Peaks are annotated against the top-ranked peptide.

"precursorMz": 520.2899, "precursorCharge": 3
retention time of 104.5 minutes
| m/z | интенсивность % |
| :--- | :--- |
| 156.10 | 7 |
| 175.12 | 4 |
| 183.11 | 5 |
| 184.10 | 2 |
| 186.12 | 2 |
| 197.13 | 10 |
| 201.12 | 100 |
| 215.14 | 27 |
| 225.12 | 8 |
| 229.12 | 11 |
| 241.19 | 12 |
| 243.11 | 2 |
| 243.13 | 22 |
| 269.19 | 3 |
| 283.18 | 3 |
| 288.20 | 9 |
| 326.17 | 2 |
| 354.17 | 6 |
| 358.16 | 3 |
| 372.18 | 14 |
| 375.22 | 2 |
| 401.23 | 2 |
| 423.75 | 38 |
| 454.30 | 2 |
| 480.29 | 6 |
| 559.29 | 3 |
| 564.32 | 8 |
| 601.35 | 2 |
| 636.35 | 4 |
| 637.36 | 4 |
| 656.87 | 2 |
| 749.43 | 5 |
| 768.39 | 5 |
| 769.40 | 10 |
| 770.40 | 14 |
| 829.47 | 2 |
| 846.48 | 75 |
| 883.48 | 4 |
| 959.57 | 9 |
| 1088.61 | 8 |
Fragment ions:
ion	m/z
y1	175.12
y2	288.20
y4	564.32
y5	749.43
y5++	375.22
y6	846.48
y6++	423.75
y7	959.57
y7++	480.29
y8	1088.61
y9++	601.35
y9+++	401.23
b2	229.12
b3	358.16
y6-NH3	829.47
y10-H2O++	656.87
a2	201.12
internal IE-CO	215.14
internal IE-H2O	225.12
internal IE	243.13
internal PK[Carbamidomethyl]	283.18
internal ELE-H2O	354.17
internal ELE	372.18
internal PK[Carbamidomethyl]FE	559.29
ID: DIELEIPK[Carbamidomethyl]FEIR
How sure: 90%
Monoisotopic mass: 1557.8403 Da; Share of listed intensity explained: 81%; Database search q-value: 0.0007; Stretches of unproven order: D1-I2, F9-E10

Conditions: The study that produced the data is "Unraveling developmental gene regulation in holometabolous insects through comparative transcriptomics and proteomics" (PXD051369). The sample material stems from Bombyx mori. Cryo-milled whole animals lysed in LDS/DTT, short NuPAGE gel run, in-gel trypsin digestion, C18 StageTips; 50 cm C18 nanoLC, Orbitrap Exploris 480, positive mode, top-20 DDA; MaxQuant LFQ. The sample: material: whole animal; time: pupa, day 3 post-pupation; stage: pupa. Protein cleavage by trypsin. The fragmentation method was HCD, and the measurements were made on Orbitrap Exploris 480.